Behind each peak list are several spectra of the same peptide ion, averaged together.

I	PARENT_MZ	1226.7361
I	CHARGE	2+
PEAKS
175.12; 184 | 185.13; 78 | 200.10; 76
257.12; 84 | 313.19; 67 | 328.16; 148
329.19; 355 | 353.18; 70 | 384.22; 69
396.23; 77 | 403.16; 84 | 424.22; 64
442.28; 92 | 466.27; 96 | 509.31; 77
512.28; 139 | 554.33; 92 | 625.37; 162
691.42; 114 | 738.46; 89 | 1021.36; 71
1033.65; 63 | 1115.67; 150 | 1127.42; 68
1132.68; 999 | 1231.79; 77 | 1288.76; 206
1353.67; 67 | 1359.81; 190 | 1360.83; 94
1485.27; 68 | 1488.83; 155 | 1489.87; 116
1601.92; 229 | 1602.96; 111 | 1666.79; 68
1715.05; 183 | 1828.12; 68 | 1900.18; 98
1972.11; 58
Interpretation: IAAQGIAILLEAGVPPGVVQLLPGR - 99%
Modifications: none | Molecular formula: C113H194N30O30 | Calculated monoisotopic mass: 2451.4577 Da | Cleavages seen: 13 of 24 | Protein match: Bifunctional protein PutA (putA, P09546) | Protein positions: 810-834
Peak annotations:
y(1)	175.12
y(3)	329.19
y(4)	442.28
y(11)	1132.68
y(13)	1288.76
y(14)	1359.81
y(15)	1488.83
y(16)	1601.92
y(17)	1715.05
y(18)	1828.12
b(2)	185.13
b(4)	384.22
b(6)	554.33
b(7)	625.37
b(8)	738.46
y(11)-NH3	1115.67
b(5)-NH3	424.22
internal AQ	200.10
internal AQG	257.12
internal AAQG	328.16
y(14) isotope	1360.83

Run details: Source species: Escherichia coli. Fragmented using HCD.